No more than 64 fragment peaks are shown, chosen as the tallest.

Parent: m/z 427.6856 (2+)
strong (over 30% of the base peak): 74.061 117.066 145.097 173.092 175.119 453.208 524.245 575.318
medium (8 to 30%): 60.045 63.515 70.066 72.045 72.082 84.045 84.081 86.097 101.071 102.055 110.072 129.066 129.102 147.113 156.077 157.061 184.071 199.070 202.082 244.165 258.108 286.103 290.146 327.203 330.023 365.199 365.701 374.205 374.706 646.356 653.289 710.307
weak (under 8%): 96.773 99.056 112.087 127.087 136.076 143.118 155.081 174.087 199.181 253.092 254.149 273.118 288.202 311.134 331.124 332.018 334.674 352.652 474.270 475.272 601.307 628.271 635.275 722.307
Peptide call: (+57.02)-SGEAYDR
Confidence in the match: 90%
Runners-up: none
Calculated monoisotopic mass: 853.3566 Da
Cleavages seen: 6 of 6
Neutral mass: 853.357 Da
Residues the ladder does not order: none
Fragment ions:
60.045 S immonium
84.045 E-H2O immonium
102.055 E immonium
112.087 R-NH3 immonium
117.066 a1
136.076 Y immonium
174.087 a2
175.119 y1
184.071 b2-H2O
202.082 b2
258.108 internal GEA
273.118 y2-NH3
290.146 y2
331.124 b3
453.208 y3
524.245 y4
635.275 y5-H2O
653.289 y5
710.307 y6

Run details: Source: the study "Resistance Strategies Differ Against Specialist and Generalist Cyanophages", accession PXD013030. Recorded for this sample: organism: Synechococcus; treatment: cyanophage infection. Digested with trypsin. Data were collected with HCD fragmentation on Q Exactive.